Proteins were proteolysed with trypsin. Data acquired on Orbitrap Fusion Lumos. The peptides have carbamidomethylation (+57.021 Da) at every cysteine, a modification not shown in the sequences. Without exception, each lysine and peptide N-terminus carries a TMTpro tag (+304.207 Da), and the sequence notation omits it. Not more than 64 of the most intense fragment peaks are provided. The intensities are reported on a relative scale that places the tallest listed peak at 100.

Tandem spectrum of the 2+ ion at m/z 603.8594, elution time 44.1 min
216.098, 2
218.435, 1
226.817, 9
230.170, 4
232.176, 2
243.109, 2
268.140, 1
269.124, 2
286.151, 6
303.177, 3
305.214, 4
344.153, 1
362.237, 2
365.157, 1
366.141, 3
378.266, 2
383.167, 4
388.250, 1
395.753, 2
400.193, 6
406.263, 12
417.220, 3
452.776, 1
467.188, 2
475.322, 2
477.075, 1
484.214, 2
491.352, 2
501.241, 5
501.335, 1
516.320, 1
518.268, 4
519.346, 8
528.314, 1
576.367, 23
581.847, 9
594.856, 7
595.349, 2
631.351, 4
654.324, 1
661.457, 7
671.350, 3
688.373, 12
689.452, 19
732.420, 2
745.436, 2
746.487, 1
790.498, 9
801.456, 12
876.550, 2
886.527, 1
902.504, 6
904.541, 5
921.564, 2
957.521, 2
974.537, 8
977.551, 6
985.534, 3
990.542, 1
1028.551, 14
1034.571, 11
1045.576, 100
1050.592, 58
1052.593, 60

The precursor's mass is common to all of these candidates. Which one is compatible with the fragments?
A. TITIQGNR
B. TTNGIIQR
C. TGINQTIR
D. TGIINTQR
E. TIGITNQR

TIGITNQR, labeled E. How many b and y ions match? 4 for A, 4 for B, 4 for C, 8 for D and 12 for E.

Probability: 99%
Peaks accounted for: 286.151 y(2)-17; 303.177 y(2); 305.214 cleaved tag; 378.266 a(1); 400.193 y(3)-17; 406.263 b(1); 417.220 y(3); 491.352 a(2); 501.241 y(4)-17; 501.335 b(2)-18; 518.268 y(4); 519.346 b(2); 576.367 b(3); 594.856 precursor-18^2; 595.349 precursor-17^2; 631.351 y(5); 661.457 a(4); 671.350 y(6)-17; 688.373 y(6); 689.452 b(4); 790.498 b(5); 801.456 y(7); 876.550 a(6); 886.527 b(6)-18; 904.541 b(6)